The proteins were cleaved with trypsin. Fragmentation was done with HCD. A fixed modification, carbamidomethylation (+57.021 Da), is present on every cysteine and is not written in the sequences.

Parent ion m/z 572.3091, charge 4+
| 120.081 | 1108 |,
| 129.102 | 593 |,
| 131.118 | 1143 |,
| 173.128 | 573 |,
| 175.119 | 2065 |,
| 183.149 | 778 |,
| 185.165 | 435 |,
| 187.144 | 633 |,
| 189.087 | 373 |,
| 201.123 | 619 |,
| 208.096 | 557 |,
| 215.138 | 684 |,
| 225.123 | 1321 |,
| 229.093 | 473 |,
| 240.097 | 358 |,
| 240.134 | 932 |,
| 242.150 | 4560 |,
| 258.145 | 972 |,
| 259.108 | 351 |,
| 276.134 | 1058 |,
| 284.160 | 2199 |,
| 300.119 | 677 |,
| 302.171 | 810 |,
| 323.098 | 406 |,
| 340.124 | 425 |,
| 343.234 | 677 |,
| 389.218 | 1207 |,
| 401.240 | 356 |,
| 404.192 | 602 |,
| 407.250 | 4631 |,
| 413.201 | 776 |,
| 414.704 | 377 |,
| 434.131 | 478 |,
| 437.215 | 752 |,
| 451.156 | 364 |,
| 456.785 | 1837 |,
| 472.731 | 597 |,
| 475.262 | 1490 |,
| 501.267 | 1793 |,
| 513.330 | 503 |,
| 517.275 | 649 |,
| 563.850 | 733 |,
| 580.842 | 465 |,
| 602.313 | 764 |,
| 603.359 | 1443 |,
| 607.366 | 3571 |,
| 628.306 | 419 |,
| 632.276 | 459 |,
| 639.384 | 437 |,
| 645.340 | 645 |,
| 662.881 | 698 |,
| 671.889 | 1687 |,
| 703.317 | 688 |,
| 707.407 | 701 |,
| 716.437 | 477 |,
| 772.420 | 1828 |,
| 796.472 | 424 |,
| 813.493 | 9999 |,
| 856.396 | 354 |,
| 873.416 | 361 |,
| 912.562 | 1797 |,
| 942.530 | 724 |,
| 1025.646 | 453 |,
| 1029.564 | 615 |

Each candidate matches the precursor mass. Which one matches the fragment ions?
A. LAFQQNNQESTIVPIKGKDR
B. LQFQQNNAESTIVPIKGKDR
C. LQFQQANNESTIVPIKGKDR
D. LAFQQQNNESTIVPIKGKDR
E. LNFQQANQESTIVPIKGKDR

B (LQFQQNNAESTIVPIKGKDR). Tally of matched b and y ions: 13 for A, 19 for B, 17 for C, 13 for D and 13 for E.

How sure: very high, 99%
Fragment assignments:
  120.081 F immonium
  175.119 y1
  187.144 int TI-CO
  189.087 int ST
  215.138 int TI
  225.123 b2-NH3
  229.093 int NN
  242.150 b2
  276.134 int QF
  284.160 int STI-H2O
  302.171 int STI
  389.218 b3
  401.240 int STIV
  404.192 int QFQ
  407.250 y7++
  456.785 y8++
  475.262 y4
  513.330 y9++
  517.275 b4
  563.850 y10++
  603.359 y5
  607.366 y11++
  628.306 b5-NH3
  639.384 int PIKGKD
  645.340 b5
  662.881 y12-H2O++
  671.889 y12++
  707.407 y13++
  716.437 y6
  796.472 y7-NH3
  813.493 y7
  856.396 b7-NH3
  873.416 b7
  912.562 y8
  1025.646 y9